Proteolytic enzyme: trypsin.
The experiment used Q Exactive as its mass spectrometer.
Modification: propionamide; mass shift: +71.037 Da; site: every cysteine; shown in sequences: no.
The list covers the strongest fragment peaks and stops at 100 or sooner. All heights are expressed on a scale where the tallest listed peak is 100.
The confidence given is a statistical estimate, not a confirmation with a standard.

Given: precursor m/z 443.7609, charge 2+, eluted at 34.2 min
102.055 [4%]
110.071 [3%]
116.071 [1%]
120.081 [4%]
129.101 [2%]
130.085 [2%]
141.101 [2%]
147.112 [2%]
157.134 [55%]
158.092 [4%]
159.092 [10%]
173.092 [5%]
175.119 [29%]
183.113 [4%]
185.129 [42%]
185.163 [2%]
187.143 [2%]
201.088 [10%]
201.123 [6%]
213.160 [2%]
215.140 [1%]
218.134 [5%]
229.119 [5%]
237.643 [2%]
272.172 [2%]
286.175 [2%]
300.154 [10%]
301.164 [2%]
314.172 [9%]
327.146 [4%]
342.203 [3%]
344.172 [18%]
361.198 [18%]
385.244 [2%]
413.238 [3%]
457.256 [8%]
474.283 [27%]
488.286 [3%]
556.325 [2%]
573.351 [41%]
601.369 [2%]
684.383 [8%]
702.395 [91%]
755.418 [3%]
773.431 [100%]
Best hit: IAEVLWR
ID confidence: high
Alternatives: none close
PTMs: none
Elemental formula: C42H67N11O10
Mass error: +0.0 ppm
Intensity explained: 92%
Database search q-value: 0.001
Cleavage: one end was not made by the enzyme
Residues whose order the peaks leave open: none
Assigned peaks: y6 773.431; y5 702.395; a2 157.134; b2 185.129; y4 573.351; y1 175.119; y3 474.283; y2 361.198; y2-NH3 344.172; int(AE) 201.088; int(AEV) 300.154; imm. W 159.092; b3 314.172; y5-H2O 684.383; y3-NH3 457.256; int(EV-CO) 201.123; int(AE-CO) 173.092; int(EV) 229.119; y1-NH3 158.092; imm. E 102.055; b4 413.238; y6-H2O 755.418; int(EVL) 342.203; int(VL) 213.160; a4 385.244; a3 286.175; y4-NH3 556.325